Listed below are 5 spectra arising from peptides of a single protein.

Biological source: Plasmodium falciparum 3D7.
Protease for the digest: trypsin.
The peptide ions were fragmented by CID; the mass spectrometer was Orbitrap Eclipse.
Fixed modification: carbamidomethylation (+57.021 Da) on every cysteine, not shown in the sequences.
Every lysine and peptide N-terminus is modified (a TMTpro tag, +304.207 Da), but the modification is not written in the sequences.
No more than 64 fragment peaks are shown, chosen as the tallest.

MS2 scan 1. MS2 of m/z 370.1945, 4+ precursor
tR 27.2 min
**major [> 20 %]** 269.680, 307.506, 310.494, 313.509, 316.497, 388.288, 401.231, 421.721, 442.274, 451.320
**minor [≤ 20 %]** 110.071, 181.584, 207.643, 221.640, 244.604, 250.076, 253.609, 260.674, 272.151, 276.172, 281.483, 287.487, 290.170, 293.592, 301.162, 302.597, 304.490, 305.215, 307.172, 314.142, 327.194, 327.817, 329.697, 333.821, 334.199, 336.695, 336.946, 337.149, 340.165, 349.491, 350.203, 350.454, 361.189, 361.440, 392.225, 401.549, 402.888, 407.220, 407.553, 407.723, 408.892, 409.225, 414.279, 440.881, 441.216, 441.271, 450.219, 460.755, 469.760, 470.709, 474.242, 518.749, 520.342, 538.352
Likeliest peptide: HHGS(+79.97)HSK
Posterior probability: 0.95
Ions assigned:
b1	442.274
b5-H3PO4^2	421.721
y2^2	269.680
y1	451.320
y5-H3PO4^2	401.231
y2	538.352
whole tag	305.215
b5^3	314.142
b1^2	221.640
a1	414.279
b2^2	290.170
y6^2	518.749
y6-H3PO4^2	469.760
y2-H2O	520.342
Imm-H	110.071
y2-H2O^2	260.674
y5^2	450.219
y3-NH3^2	329.697
b5^2	470.709
y5-H2O^2	441.216

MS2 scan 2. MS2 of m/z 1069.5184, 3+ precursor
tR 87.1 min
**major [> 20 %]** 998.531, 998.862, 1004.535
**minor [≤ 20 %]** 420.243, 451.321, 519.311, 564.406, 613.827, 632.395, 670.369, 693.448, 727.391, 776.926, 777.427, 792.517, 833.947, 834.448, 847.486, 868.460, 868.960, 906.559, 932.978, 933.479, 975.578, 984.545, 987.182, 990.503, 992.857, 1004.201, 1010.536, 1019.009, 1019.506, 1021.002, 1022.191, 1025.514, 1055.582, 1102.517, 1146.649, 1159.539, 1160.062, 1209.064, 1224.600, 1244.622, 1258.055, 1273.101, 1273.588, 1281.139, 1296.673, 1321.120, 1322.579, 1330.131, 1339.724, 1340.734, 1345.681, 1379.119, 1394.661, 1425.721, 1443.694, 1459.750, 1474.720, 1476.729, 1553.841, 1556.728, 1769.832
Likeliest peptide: DVITNHAGNINVNS(+79.97)ENGS(+79.97)NVEIK
Posterior probability: 0.99
Ions assigned:
y1	451.321
y3	693.448
b13^2 M+1	834.448
b12^2 M+1	777.427
b12^2	776.926
b13^2	833.947
b10^2	670.369
y2	564.406
b11^2	727.391
b6	984.545
b5	847.486
b1	420.243
b9^2	613.827
b14-H3PO4^2 M+1	868.960
y4	792.517
y11-H3PO4	1556.728
y5	906.559
b7	1055.582
b10 M+1	1340.734
b3	632.395
b15-H3PO4^2	932.978
y8	1244.622
b10	1339.724
b14-H3PO4^2	868.460
y8-H3PO4	1146.649
y13-H3PO4	1769.832
y6-H3PO4	975.578
b2	519.311

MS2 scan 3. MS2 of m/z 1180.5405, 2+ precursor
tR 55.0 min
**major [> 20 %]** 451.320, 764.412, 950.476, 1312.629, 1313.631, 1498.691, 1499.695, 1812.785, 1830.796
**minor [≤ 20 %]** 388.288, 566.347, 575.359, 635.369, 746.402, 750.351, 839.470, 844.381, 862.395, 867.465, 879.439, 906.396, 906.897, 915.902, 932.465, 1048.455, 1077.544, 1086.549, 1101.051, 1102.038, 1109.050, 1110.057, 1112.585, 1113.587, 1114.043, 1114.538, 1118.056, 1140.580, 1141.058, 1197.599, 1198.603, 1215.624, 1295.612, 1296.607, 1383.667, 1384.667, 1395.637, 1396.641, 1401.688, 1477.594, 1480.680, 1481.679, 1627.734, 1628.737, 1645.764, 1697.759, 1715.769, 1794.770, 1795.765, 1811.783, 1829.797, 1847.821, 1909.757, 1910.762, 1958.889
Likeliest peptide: NRYECLGDADES(+79.97)DK
Posterior probability: 0.99
Ions assigned:
b8	1312.629
y6-H3PO4	950.476
y4-H3PO4	764.412
b10	1498.691
y1	451.320
y6	1048.455
b4	867.465
b13-H3PO4	1811.783
b10-NH3	1481.679
y3-H3PO4	635.369
b8-NH3 M+1	1296.607
b8-NH3	1295.612
b11	1627.734
y2	566.347
b6	1140.580
y4-H2O	844.381
y4	862.395
y5-H3PO4	879.439
y10-H3PO4	1395.637
b9	1383.667
b2	575.359
a6 M+1	1113.587
b7 M+1	1198.603
b13	1909.757
b10-H2O	1480.680
b13-H3PO4^2	906.396
b7	1197.599
a6	1112.585
a4	839.470

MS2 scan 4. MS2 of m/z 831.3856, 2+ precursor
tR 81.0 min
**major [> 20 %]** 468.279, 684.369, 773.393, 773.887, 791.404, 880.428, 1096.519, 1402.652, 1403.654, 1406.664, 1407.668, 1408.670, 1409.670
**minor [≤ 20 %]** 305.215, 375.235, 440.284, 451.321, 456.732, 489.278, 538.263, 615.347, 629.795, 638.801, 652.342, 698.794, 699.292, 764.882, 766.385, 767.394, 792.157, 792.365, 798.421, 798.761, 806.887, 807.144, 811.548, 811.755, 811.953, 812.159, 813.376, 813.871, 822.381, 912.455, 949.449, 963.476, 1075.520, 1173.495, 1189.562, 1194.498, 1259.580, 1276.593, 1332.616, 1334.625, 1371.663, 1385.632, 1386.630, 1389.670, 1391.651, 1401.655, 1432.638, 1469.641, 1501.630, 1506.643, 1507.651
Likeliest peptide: YFS(+79.97)NNYNSLR
Posterior probability: 0.99
Ions assigned:
y9-H3PO4	1096.519
b1	468.279
y7	880.428
b3-H3PO4	684.369
y8-H3PO4	949.449
b2	615.347
a1	440.284
b6-H3PO4	1075.520
b9-H3PO4	1389.670
b5-H3PO4	912.455
b7-H3PO4	1189.562
y5	652.342
b8-H3PO4	1276.593
y4	489.278
y6	766.385
b9-H2O	1469.641
b6	1173.495
y9	1194.498
y3	375.235
whole tag	305.215
prec-H2O^2	822.381

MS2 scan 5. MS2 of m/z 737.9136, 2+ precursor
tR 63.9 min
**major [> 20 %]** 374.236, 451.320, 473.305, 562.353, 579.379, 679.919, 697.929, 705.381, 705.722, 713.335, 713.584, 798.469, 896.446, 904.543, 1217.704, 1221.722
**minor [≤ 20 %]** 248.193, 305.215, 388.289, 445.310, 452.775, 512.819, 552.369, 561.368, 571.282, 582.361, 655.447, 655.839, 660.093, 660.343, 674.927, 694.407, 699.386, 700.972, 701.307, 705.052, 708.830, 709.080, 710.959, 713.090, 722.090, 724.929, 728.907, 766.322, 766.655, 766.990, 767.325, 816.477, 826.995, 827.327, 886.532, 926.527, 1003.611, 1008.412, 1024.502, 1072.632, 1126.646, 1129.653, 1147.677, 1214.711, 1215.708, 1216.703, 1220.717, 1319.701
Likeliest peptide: S(+79.97)VPLDQK
Posterior probability: 0.99
Ions assigned:
y5	904.543
b2-H3PO4	473.305
y2	579.379
b5-H3PO4	798.469
b5	896.446
y1	451.320
y2-NH3	562.353
y6	1003.611
y2-H2O	561.368
b6-H3PO4	926.527
y3	694.407
whole tag	305.215
y5-H2O	886.532
b2	571.282
y5^2	452.775
prec-H2O^2	728.907
b6	1024.502

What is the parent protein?
RNA-binding protein, putative (PF3D7_1110400, Q8IIQ7).

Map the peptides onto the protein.
DVITNHAGNINVNSENGSNVEIK (25-47), SVPLDQK (435-441), YFSNNYNSLR (1380-1389), HHGSHSK (1396-1402), NRYECLGDADESDK (1470-1483).

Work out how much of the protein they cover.
They cover 61 of 1483 residues (4%).